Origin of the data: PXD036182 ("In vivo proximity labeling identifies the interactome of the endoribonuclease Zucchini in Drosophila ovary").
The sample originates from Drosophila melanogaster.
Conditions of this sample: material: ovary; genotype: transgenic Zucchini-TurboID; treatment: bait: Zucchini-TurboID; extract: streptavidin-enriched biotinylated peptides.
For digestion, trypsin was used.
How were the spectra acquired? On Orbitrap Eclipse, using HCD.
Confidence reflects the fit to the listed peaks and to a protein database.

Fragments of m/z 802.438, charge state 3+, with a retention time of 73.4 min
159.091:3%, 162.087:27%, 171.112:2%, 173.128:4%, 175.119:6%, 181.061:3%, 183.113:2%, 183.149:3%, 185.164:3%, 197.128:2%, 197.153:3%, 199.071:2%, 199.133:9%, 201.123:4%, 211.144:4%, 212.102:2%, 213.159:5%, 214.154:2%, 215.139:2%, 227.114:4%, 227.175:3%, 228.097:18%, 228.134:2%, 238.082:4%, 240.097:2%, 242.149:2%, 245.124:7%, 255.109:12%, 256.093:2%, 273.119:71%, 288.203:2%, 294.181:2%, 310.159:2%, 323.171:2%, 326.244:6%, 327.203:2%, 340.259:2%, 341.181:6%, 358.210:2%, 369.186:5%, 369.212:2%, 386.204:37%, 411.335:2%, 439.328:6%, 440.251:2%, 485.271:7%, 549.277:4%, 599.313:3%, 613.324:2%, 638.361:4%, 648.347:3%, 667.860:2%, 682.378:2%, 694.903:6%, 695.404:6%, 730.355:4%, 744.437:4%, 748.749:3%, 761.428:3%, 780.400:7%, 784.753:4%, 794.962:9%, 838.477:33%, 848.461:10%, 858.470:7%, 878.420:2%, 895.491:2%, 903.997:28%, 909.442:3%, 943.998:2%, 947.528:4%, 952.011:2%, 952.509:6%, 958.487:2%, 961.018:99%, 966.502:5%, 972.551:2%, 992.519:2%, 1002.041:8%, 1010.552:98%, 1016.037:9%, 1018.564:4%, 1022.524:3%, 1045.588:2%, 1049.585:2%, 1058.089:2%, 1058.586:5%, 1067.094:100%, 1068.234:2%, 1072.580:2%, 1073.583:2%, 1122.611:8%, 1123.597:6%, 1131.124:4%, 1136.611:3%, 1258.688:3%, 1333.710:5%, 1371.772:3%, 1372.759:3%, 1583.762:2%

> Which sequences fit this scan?
[+57.0215]-SQLVNMSTVLTRAVSIVYPNR
Estimated probability: 0.90
Also possible: none

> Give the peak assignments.
171.112 internal-AV, 173.128 internal-TV-CO, 175.119 y1, 183.113 internal-TV-H2O, 185.164 internal-LV-CO, 197.128 internal-LT-H2O, 201.123 internal-TV, 212.102 internal-PN, 213.159 internal-LV, 214.154 internal-QL-CO, 215.139 internal-LT, 242.149 internal-QL, 245.124 a2, 255.109 b2-H2O, 256.093 b2-NH3, 273.119 b2, 327.203 internal-LVN, 358.210 a3, 369.186 y3-NH3, 386.204 b3, 485.271 b4, 549.277 y4, 599.313 b5, 638.361 y11++, 648.347 y5, 694.903 y12++, 695.404 y12++ isotope, 730.355 b6, 744.437 y13++, 761.428 y6, 794.962 y14++, 838.477 y15++, 848.461 y7, 895.491 y16-NH3++, 903.997 y16++, 947.528 y8, 952.011 y17-H2O++, 952.509 y17-NH3++, 961.018 y17++, 1002.041 b18-NH3++, 1010.552 b18++, 1018.564 y9, 1058.089 y19-H2O++, 1058.586 y19-NH3++, 1067.094 y19++, 1122.611 y20-NH3++, 1131.124 y20++, 1258.688 y11-NH3, 1371.772 y12-NH3

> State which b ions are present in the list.
b2, b3, b4, b5, b6 and b18.